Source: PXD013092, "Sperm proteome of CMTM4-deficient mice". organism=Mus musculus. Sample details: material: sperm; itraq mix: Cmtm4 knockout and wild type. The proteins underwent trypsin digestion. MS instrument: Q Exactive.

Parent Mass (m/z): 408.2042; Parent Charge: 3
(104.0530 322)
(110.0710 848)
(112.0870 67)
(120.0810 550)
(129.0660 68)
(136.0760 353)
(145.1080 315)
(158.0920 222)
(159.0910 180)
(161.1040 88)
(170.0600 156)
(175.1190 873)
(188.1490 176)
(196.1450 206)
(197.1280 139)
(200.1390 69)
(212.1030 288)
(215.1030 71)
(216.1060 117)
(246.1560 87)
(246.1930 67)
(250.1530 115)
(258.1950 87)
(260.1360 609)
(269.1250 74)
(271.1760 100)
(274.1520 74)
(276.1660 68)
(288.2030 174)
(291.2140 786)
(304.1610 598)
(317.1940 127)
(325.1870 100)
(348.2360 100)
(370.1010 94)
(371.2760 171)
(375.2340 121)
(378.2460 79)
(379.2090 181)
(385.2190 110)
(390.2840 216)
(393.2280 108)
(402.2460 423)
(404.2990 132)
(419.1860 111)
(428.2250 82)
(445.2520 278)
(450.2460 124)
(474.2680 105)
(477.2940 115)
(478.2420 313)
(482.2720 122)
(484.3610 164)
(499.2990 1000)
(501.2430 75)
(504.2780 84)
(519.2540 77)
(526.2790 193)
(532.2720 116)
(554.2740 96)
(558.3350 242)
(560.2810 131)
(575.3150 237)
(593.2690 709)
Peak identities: y1 175.1190 | y2 288.2030 | y3 402.2460 | y4 499.2990 | y4^2 250.1530 | b1 260.1360 | b3 478.2420 | b4 593.2690 | y1-NH3 158.0920 | y2-NH3 271.1760 | y3-NH3 385.2190 | y4-NH3 482.2720 | a2 379.2090 | a3 450.2460 | internal PN 212.1030 | internal PNL 325.1870 | immonium M 104.0530 | immonium R-NH3 112.0870 | immonium F 120.0810 | cleaved tag 145.1080
Call: (+144.10)-DFADMPNLR - 0.99
Modified residues: an iTRAQ 4-plex tag on the N-terminus; Elemental formula: C50[13C]3H83N14[15N]O16S; Theoretical neutral mass: 1221.5934 Da; Precursor error: -2.1 ppm; Bonds covered: 7 of 8; Residues the ladder does not order: F2-A3